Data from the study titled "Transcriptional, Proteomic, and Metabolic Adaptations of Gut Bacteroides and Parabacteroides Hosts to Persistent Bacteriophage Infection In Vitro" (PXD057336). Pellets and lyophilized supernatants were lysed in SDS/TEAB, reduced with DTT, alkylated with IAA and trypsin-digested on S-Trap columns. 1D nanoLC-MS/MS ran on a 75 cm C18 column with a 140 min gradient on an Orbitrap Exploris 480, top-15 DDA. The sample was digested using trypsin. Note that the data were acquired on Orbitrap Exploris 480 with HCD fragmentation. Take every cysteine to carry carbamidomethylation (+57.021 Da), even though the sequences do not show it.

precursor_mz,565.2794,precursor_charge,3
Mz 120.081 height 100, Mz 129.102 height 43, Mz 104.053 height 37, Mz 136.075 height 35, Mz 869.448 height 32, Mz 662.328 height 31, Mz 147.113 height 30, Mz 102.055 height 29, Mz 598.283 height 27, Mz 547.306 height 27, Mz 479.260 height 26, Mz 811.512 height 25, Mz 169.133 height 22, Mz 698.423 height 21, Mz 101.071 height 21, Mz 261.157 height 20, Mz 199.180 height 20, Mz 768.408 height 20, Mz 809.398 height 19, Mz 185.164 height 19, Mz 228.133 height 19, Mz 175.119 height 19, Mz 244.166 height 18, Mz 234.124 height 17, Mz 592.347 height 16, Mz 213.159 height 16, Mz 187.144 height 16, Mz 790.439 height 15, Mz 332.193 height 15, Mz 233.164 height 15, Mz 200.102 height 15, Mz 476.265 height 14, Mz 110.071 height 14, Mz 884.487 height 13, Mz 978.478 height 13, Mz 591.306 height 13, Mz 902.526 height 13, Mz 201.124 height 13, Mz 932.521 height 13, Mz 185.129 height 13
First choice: APTAQEIEDM(+15.99)LFANK
Confidence: 90%
Calculated mass: 1692.8029 Da | Precursor mass error: +8.0 ppm | Protein: Bifunctional purine biosynthesis protein PurH (purH, A0A139KVE4) | Position in protein: 386-400 | Order not fixed by the main ion series: A1-E6, I7-M10
Identified fragments: 147.113 is y1; 261.157 is y2; 332.193 is y3; 479.260 is y4; 592.347 is y5; 598.283 is b6; 129.102 is y1-H2O; 101.071 is imm(Q); 102.055 is imm(E); 104.053 is imm(M); 120.081 is imm(F)
Looks chimeric with: ILANQAMAAFDAAVMR (3+, m/z 564.95): 175.119 is y1; 476.265 is y4; 547.306 is y5; 662.328 is y6; 809.398 is y7